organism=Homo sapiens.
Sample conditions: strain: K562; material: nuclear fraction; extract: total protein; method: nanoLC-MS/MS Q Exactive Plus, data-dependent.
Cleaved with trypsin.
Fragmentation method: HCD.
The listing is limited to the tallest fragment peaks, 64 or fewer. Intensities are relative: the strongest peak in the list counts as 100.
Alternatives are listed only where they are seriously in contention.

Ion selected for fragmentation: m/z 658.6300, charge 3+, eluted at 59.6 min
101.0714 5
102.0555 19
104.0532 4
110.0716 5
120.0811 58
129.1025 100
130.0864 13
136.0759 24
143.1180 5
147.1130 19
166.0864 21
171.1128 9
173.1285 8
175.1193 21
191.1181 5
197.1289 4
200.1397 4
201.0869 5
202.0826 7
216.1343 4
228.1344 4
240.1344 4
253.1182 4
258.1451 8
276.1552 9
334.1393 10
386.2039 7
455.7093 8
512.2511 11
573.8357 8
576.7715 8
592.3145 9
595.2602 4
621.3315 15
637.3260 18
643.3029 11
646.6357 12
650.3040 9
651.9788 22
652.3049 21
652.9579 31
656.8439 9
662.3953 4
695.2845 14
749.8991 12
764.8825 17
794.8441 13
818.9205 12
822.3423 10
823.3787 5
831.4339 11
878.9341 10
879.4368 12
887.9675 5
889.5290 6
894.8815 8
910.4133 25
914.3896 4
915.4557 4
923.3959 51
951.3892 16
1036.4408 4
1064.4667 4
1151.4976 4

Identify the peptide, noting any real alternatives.
KGAEC[Carbamidomethyl]FEELSKC[Carbamidomethyl]MQEK (confidence 0.99)

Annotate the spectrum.
101.0714 [immonium Q] | 102.0555 [immonium E] | 104.0532 [immonium M] | 120.0811 [b3-H2O 2+] | 129.1025 [y1-H2O] | 130.0864 [y1-NH3] | 147.1130 [y1] | 201.0869 [int AE] | 216.1343 [int SK] | 240.1344 [b3-NH3] | 258.1451 [y2-H2O] | 276.1552 [y2] | 386.2039 [b4] | 455.7093 [y7 2+] | 512.2511 [y8 2+] | 576.7715 [y9 2+] | 652.9579 [prec-NH3 3+] | 695.2845 [y5] | 794.8441 [y12 2+] | 822.3423 [b7] | 823.3787 [y6] | 894.8815 [y14 2+] | 910.4133 [y7] | 914.3896 [b15 2+] | 923.3959 [y15 2+] | 951.3892 [b8] | 1064.4667 [b9] | 1151.4976 [b10]

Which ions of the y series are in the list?
y1, y2, y5, y6, y7, y8, y9, y12, y14 and y15.

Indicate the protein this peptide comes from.
Endothelial transcription factor GATA-2 (GATA2, P23769), residues 409 to 424.

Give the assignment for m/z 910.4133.
The signal at m/z 910.4133 is annotated y7: the last 7 residues (SKCMQEK), charge 1+.

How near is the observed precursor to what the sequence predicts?
Expected m/z 658.6304; deviation -0.6 ppm.